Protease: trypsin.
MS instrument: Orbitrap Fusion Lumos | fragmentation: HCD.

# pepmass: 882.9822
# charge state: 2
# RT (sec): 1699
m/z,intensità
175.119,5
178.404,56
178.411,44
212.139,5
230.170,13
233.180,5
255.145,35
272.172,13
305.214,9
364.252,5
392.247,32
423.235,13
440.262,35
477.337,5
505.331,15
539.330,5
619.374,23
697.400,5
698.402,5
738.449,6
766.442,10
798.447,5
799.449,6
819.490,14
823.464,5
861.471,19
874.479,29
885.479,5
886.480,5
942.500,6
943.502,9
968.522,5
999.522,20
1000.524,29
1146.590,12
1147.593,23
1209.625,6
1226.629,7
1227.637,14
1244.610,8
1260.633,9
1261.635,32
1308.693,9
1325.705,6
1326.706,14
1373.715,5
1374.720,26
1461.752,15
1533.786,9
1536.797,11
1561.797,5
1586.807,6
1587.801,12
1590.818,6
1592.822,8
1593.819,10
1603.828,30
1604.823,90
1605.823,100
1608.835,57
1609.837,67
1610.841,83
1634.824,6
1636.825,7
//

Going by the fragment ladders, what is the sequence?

The precursor m/z of 882.9822 at charge 2+ translates to a neutral mass of 1763.950 Da.

y series, read from the C-terminus, beginning at water plus a proton (19.018):
y1 175.119: +156.101 = R
y2 272.172: +97.053 = P
y4 440.262: +168.090 = a mass that would fit A + P
y5 539.330: +99.068 = V
y7 697.400: +158.070 = a mass that would fit A + S, or G + T
y8 798.447: +101.047 = T
y9 885.479: +87.032 = S
y10 942.500: +57.021 = G
y11 999.522: +57.022 = G
y12 1146.590: +147.068 = F
y13 1260.633: +114.043 = N
y14 1373.715: +113.082 = L/I
MH+ - last y ion: 391.24 = S with the terminal +304.21

We read the b series from the N-terminus, starting from a proton (1.007):
b1 392.247: +391.240 = S with the terminal +304.21
b2 505.331: +113.084 = L/I
b3 619.374: +114.043 = N
b4 766.442: +147.068 = F
b5 823.464: +57.022 = G
b ion 1226.629: +403.165 = an unassigned stretch
b ion 1325.705: +99.076 = V

Together the steps give (tmtpro)-SLNFGGST<gap 158.070>V<gap 168.090>PR, with each open stretch written as its mass. Leu and Ile weigh the same, so both are written L.

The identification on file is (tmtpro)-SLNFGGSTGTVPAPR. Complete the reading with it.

158.070: GT, 158.069 by calculation
168.090: PA, 168.090 by calculation
The peptide's calculated mass is 1763.949 Da.

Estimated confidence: 0.99
Marked peaks: y1 +R at 175.119; y2 +P at 272.172; y4 +PA at 440.262; y5 +V at 539.330; y7 +GT at 697.400; y8 +T at 798.447; y9 +S at 885.479; y10 +G at 942.500; y11 +G at 999.522; y12 +F at 1146.590; y13 +N at 1260.633; y14 +L at 1373.715; b1 +(tmtpro)-S at 392.247; b2 +L at 505.331; b3 +N at 619.374; b4 +F at 766.442; b5 +G at 823.464; b10 at 1226.629; b11 +V at 1325.705; y2-NH3 at 255.145; y4-NH3 at 423.235; a1 at 364.252; a2 at 477.337; a4 at 738.449; intact tag at 305.214; y9 isotope at 886.480